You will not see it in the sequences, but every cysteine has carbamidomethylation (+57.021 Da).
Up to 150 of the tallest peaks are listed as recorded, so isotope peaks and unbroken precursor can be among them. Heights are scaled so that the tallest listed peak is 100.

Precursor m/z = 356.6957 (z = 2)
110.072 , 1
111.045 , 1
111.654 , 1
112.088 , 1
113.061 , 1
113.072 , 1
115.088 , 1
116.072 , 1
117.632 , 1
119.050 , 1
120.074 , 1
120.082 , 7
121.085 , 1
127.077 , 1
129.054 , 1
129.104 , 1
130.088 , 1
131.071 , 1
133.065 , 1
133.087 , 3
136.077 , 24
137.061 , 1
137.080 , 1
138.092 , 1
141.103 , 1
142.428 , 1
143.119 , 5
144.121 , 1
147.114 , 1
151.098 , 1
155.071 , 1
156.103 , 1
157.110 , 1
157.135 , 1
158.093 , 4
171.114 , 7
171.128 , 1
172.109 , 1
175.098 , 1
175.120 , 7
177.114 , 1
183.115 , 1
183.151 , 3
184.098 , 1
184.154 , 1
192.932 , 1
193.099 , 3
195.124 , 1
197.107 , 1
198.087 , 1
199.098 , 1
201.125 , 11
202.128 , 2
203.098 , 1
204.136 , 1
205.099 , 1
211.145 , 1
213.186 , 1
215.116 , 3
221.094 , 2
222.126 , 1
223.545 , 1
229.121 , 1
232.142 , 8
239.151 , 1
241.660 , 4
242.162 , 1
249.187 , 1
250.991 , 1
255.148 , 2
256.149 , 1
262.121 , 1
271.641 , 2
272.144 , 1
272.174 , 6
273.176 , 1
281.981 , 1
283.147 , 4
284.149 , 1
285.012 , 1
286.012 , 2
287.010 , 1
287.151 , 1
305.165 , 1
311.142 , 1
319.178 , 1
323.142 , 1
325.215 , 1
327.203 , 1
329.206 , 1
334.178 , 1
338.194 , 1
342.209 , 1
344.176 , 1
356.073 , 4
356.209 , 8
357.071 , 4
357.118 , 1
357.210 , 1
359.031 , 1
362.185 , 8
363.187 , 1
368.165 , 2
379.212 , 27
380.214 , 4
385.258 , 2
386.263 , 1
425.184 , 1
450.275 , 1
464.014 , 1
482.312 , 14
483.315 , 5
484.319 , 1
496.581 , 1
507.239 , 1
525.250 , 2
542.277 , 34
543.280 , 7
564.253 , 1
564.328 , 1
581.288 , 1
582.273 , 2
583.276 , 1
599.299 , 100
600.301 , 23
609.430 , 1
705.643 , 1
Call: LGYFGR (confident, 99%)
Mods: none
Chemical formula: C34H49N9O8
Precursor mass error: +9.0 ppm
Intensity explained: 74%
Species: Homo sapiens
Fragment ions:
y1	175.12
y2	232.14
y3	379.21
y4	542.28
y4++	271.64
y5	599.30
b2	171.11
b3	334.18
y1-H2O	157.11
y1-NH3	158.09
y2-NH3	215.12
y3-NH3	362.19
y4-NH3	525.25
y5-NH3	582.27
a2	143.12
int GY-CO	193.10
int FG	205.10
int GY	221.09
int YF-CO	283.15
int YF	311.14
int GYF	368.17
int GYFG	425.18
R-NH3 immonium	112.09
F immonium	120.08
Y immonium	136.08
F immonium isotope	121.09
Y immonium isotope	137.08
a2 isotope	144.12
y4++ isotope	272.14
int YF-CO isotope	284.15
y3-NH3 isotope	363.19
y3 isotope	380.21
y4 isotope	543.28
y5-NH3 isotope	583.28
y5 isotope	600.30

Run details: The specimen is from Homo sapiens. Peptides were produced with trypsin as the protease. Fragmentation technique: HCD.